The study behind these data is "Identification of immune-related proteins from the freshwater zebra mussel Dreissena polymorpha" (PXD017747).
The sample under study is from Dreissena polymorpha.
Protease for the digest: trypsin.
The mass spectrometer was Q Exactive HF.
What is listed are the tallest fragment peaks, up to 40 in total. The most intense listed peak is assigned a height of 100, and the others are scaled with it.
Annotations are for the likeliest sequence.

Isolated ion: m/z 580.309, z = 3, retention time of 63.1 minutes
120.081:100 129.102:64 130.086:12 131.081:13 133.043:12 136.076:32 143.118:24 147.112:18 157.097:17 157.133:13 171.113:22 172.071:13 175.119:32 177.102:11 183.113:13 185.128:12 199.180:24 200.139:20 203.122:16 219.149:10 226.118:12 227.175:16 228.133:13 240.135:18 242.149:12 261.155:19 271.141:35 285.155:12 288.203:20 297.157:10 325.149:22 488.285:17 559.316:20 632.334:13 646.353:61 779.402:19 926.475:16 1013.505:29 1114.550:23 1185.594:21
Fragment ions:
120.08: imm(F)
129.10: a2
130.09: y1-NH3
131.08: y2++
143.12: int LG-CO
147.11: y1
157.10: b2
157.13: int LA-CO
171.11: int LG
172.07: int GN
185.13: int LA
200.14: int NL-CO
228.13: int NL
242.15: int GLA
261.16: y2
271.14: b3
285.16: int GNL
632.33: y5
779.40: y6
926.48: y7
1013.51: y8
1114.55: y9
1185.59: y10
Best hit: VGNLGLATSFFNEKNK [99%]
Modified residues: none | Theoretical neutral mass: 1737.9050 Da | Explained intensity: 61% | Cleavages seen: 10 of 15 | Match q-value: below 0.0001 | Source protein: RNA helicase (DPMN_135998, A0A9D4JDD9) | Location: 661-676 | Measured neutral mass: 1737.905 Da